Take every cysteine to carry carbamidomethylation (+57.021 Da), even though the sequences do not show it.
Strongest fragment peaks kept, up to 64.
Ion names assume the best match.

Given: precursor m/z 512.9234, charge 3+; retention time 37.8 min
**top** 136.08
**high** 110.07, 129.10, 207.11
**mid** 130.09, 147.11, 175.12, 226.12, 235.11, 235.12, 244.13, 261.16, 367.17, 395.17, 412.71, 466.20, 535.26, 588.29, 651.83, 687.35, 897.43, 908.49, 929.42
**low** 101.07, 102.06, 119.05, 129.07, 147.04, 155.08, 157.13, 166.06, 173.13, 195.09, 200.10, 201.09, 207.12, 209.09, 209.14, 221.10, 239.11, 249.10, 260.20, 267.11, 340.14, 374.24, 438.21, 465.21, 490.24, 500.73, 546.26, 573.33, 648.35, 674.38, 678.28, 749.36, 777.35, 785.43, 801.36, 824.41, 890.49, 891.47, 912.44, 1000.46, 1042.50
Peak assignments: 101.07 imm(Q); 102.06 imm(E); 110.07 imm(H); 129.07 AG internal; 129.10 y1-H2O+; 130.09 y1-NH3+; 136.08 imm(Y); 147.11 y1+; 200.10 AQ internal; 201.09 AE internal; 207.11 a2+; 207.12 HP-CO internal; 221.10 HT-H2O internal; 235.11 b2+; 235.12 HP internal; 239.11 HT internal; 244.13 y2-NH3+; 249.10 EH-H2O internal; 261.16 y2+; 267.11 EH internal; 374.24 y3+; 395.17 GAEH internal; 438.21 HTAQ internal; 535.26 PHTAQ internal; 573.33 y5+; 648.35 PHTAQI internal; 651.83 y12++; 674.38 y6+; 687.35 y13++; 890.49 y8-H2O+; 891.47 y8-NH3+; 908.49 y8+
Ranking:
1. YAGAEHPHTAQINK (confidence 99%)
Mods: none; Calculated mass: 1535.7481 Da; Precursor error: +0.2 ppm; Intensity explained: 74%; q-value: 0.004; Measured neutral mass: 1535.748 Da; Peptide ends: one end was not made by the enzyme

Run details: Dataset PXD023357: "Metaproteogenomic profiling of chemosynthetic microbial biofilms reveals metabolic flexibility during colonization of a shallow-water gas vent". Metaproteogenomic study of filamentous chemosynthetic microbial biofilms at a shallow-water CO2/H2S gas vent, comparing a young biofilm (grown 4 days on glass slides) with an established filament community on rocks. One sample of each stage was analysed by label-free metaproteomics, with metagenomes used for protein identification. The sample: organism: microbial mat metagenome (Epsilon- and Gammaproteobacteria); material: filamentous microbial biofilm; setting: shallow-water marine gas vent, about 3 m depth; extract: total protein, Laemmli buffer and urea, in-gel trypsin digest; method: label-free nanoLC-MS/MS, C18, Q Exactive HF, data-dependent acquisition. The proteins had been digested by trypsin.